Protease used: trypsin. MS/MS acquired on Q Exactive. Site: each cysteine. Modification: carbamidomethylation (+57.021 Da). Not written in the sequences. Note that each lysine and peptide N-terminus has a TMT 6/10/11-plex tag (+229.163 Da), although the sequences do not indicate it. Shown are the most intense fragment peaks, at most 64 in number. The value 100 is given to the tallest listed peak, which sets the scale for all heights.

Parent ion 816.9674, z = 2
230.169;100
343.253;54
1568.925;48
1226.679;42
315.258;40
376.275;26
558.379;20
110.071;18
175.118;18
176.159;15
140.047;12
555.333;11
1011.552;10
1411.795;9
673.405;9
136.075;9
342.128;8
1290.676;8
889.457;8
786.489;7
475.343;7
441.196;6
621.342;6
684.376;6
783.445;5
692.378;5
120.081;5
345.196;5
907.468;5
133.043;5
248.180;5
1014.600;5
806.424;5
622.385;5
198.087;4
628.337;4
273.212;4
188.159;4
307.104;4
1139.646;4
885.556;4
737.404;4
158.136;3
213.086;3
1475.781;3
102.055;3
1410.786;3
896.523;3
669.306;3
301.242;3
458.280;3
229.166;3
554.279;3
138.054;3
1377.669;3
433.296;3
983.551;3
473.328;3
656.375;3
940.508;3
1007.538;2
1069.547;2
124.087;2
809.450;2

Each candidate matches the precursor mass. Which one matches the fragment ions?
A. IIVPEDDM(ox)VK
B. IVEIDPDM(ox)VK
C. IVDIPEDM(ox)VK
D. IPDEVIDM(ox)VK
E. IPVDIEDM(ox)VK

Select D (IPDEVIDM(ox)VK). In terms of matched b and y ions, the counts are 8 for A, 8 for B, 8 for C, 10 for D and 8 for E.

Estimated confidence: confident, 99%
Peak annotations: 230.169 intact tag; 343.253 b1; 1226.679 y9-CH4SO; 315.258 a1; 376.275 y1; 558.379 y3-CH4SO; 555.333 b3; 1011.552 b7; 673.405 y4-CH4SO; 342.128 int(PDE); 1290.676 y9; 786.489 y5-CH4SO; 475.343 y2; 441.196 int(PDEV); 684.376 b4; 783.445 b5; 1014.600 y7-CH4SO; 885.556 y6-CH4SO; 737.404 y4; 102.055 imm E; 896.523 b6; 669.306 int(PDEVID); 554.279 int(PDEVI); 983.551 a7; 656.375 a4